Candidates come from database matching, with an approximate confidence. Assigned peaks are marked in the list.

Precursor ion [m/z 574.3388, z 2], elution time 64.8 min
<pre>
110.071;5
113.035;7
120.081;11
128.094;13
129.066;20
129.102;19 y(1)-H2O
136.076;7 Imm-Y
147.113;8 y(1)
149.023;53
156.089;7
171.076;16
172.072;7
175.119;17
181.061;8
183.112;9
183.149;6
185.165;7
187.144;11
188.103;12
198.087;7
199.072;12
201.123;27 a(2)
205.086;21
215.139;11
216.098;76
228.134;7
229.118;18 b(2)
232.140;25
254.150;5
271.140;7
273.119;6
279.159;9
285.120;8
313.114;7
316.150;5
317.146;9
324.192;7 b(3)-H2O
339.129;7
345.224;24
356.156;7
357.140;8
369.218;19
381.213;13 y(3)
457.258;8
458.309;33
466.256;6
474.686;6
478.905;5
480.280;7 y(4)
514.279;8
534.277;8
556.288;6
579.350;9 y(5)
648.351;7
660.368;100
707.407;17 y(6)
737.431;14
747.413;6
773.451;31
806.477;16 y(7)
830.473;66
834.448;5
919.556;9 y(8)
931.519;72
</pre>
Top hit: EVIVQVVYAK
Match confidence: 0.90
Mods: none; Precursor error: -1.6 ppm; Cleavages seen: 7 of 9; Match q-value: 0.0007
Further peaks fit a co-eluting peptide: TNTGLSDIIGR (2+), giving y(1) 175.119, b(2) 216.098, y(2) 232.140, b(3) 317.146, y(3) 345.224, y(4) 458.309, y(6) 660.368, y(7) 773.451, y(8) 830.473, y(9) 931.519

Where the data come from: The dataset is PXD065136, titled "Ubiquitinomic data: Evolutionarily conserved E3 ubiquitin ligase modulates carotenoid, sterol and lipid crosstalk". Organism of origin: Phaffia rhodozyma. Conditions of this sample: strain: CBS 6938; genotype: wild type; material: cells; time: 12 h culture; extract: K-ε-GG ubiquitin remnant peptide enrichment. Proteins were cut into peptides with trypsin. Mass spectrometer Q Exactive HF-X, fragmentation HCD.